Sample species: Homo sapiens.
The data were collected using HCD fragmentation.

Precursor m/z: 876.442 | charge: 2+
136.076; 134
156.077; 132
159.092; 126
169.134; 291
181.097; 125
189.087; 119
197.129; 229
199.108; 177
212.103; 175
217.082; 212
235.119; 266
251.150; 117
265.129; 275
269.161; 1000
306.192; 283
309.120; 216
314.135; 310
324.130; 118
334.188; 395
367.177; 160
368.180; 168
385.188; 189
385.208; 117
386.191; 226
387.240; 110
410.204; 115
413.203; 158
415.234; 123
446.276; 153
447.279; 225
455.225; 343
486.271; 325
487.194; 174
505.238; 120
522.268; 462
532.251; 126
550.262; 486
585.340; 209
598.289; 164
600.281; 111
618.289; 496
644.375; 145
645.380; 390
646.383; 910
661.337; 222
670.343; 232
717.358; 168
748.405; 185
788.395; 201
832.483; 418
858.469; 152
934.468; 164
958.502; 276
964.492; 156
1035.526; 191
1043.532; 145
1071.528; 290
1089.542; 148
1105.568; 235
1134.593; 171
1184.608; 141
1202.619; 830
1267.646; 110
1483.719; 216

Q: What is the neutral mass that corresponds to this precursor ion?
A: 1750.869 Da, from (m/z − 1.00728) × 2.

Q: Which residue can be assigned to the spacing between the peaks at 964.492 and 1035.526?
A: The peaks are 71.034 apart, matching alanine (A) with residue mass 71.037.

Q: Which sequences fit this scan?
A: SEPVHPFGLAVYGEHI
Probability correct: 99%

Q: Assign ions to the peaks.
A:
y2 269.161
y11 1202.619
y5 618.289
b5 550.262
a5 522.268
PVH internal 334.188
y4 455.225
PFGLA internal 486.271
b3 314.135
PV-CO internal 169.134
y9 958.502
HP internal 235.119
y10 1105.568
y12++ 670.343
PV internal 197.129
y12-H2O++ 661.337
b14 1483.719
b2 217.082
PFGLAV internal 585.340
y7 788.395
b10 1035.526
YGEH internal 487.194
b11 1134.593
y6 717.358
b4 413.203
b9 964.492
y11-H2O 1184.608
immonium Y 136.076
b5-H2O 532.251
PFGL internal 415.234
a2 189.087
GEH internal 324.130
a4 385.208
y2-H2O 251.150
y5-H2O 600.281

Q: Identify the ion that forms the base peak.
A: The signal at m/z 269.161 is annotated y2: the last 2 residues (HI), charge 1+.

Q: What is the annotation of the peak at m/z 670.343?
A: m/z 670.343 is labelled y12++, which refers to the last 12 residues (HPFGLAVYGEHI), charge 2+.

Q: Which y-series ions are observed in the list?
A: y2, y4, y5, y6, y7, y9, y10, y11 and y12.